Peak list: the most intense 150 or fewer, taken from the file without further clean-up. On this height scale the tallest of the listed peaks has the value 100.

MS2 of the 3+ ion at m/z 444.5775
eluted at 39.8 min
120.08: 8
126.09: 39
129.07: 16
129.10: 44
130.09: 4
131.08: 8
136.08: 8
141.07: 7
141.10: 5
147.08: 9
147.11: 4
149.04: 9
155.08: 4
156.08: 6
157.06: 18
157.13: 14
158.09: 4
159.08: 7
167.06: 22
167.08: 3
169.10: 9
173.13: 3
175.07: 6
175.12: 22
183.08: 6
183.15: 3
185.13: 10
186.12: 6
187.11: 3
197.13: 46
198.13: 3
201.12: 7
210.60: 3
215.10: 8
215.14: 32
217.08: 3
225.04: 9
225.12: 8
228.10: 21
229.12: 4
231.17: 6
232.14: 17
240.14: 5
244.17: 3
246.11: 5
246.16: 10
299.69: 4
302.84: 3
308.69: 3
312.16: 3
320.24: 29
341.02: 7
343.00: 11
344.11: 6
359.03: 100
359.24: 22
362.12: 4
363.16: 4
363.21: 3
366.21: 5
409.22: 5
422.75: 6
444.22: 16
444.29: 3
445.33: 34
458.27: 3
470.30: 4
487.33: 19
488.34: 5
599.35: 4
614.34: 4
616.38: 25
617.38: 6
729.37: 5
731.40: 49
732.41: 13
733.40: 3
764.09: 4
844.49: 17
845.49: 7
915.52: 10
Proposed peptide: ELSSALDEKIAR
P(correct): 99%
Next best: none in contention
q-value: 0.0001; Neutral mass: 1330.711 Da; Specificity: one end was not made by the enzyme
Ion assignments: 731.40 = y6, 215.14 = a2, 616.38 = y5, 359.24 = y3, 175.12 = y1, 228.10 = SSA-H2O internal, 487.33 = y4, 844.49 = y7, 732.41 = y6 13C, 246.16 = y2, 915.52 = y8, 225.12 = b2-H2O, 617.38 = y5 13C, 422.75 = y7++, 366.21 = y6++, 246.11 = SSA internal, 488.34 = y4 13C, 158.09 = y1-NH3, 599.35 = y5-NH3, 299.69 = y5-H2O++, 308.69 = y5++, 312.16 = b3-H2O, 458.27 = y8++, 244.17 = y4++, 733.40 = y6 13C2

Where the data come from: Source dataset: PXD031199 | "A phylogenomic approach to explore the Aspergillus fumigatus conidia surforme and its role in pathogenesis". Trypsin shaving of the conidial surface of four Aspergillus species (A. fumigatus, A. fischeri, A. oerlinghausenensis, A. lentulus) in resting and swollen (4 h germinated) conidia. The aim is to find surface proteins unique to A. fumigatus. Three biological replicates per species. Experimental condition: material: conidial surface peptides (trypsin shaving); medium: potato dextrose agar. Protease: trypsin. The instrument used was Q Exactive HF.